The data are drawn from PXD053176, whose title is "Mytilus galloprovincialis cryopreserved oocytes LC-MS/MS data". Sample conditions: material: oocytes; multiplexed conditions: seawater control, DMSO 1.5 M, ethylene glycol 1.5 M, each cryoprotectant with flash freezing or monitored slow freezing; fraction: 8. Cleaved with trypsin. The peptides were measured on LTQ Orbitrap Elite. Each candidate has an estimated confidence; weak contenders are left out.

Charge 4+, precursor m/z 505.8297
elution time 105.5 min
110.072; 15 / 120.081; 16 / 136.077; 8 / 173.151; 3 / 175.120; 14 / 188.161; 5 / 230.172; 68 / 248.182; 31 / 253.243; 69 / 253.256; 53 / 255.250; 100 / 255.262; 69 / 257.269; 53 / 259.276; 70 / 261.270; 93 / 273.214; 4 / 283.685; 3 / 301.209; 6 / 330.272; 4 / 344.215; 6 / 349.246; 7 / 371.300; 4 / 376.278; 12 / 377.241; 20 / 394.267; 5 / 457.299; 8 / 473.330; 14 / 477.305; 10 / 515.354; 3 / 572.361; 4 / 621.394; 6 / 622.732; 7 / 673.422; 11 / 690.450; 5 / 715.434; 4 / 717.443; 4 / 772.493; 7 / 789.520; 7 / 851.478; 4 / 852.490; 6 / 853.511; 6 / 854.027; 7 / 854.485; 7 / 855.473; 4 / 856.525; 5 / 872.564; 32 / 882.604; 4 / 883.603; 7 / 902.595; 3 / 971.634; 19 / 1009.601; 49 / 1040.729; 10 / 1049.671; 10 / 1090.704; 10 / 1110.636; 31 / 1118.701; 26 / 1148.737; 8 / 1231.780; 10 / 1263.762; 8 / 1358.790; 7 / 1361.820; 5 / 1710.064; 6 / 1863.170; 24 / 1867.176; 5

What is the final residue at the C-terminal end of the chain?
R = arginine.

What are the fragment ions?
120.081  imm F
175.120  y1
230.172  whole tag
273.214  a1
301.209  b1
515.354  y2-NH3
673.422  y4-NH3
690.450  y4
772.493  y5-NH3
789.520  y5
872.564  b4
902.595  y6
971.634  b5
1049.671  y7
1090.704  a6
1118.701  b6
1148.737  y8
1231.780  b7
1263.762  y9

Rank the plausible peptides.
(+229.16)-AVK(+229.16)DVFIVSAK(+229.16)R (almost certain, 99%)

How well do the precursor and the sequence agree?
By calculation the m/z is 505.8276, which means an error of +4.1 ppm.

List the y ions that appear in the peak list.
y1, y4, y5, y6, y7, y8 and y9.

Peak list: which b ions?
b1, b4, b5, b6 and b7.

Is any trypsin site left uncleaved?
2 found, after K3 and K11.